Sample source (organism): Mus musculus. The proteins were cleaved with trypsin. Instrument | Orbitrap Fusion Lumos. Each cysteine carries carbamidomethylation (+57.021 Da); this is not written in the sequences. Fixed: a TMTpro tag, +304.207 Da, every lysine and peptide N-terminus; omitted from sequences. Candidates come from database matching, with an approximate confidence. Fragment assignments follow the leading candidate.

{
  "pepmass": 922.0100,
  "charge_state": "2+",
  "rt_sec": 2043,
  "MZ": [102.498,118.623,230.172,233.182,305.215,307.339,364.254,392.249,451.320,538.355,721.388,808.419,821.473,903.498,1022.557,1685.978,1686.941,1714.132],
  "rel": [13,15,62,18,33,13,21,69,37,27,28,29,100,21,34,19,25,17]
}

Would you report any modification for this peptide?
No, nothing to report.

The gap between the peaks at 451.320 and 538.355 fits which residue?
The separation is 87.035, consistent with serine (S) at residue mass 87.032.

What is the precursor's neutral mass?
1842.005 Da = 2 × (m/z − 1.00728).

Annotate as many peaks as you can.
305.215 whole tag
364.254 a1
392.249 b1
451.320 y1
538.355 y2
721.388 b4
808.419 b5
821.473 y5
903.498 b6-H2O
1022.557 b7

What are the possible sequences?
  SPMTSLTPGESK (prob. 99%)

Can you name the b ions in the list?
b1, b4, b5 and b7.

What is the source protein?
Synaptotagmin-11 (Syt11, Q9R0N3), residues 133 to 144.

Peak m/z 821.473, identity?
mz=821.473; ion=y5; description=the last 5 residues (PGESK), charge 1+